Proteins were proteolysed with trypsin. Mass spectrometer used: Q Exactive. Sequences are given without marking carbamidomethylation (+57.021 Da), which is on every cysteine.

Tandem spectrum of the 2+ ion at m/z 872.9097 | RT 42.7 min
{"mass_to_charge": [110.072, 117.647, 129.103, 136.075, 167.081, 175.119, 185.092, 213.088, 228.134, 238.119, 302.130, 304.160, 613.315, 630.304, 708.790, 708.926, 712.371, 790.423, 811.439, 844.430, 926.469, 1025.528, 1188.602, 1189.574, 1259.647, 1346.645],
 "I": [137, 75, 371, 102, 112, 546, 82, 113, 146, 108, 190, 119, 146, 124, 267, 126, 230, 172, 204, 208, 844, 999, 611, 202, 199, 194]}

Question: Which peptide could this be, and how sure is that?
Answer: ADDPSAYVDVVETAHR, probability 99%

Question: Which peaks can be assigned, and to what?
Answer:
* 175.119 = y1
* 613.315 = y5
* 712.371 = y6
* 811.439 = y7
* 926.469 = y8
* 1025.528 = y9
* 1188.602 = y10
* 1259.647 = y11
* 1346.645 = y12
* 167.081 = internal PS-H2O
* 185.092 = internal PS
* 213.088 = internal DP
* 110.072 = immonium H
* 136.075 = immonium Y

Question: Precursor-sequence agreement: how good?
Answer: The expected m/z is 872.9105, making the error -0.9 ppm.

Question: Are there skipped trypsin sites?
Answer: Zero missed sites.

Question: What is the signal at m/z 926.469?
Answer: That's y8 at m/z 926.469, in other words the last 8 residues (DVVETAHR), charge 1+.

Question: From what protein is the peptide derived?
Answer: Clathrin heavy chain (550716, A0A7M7RB98), residues 1131 to 1146.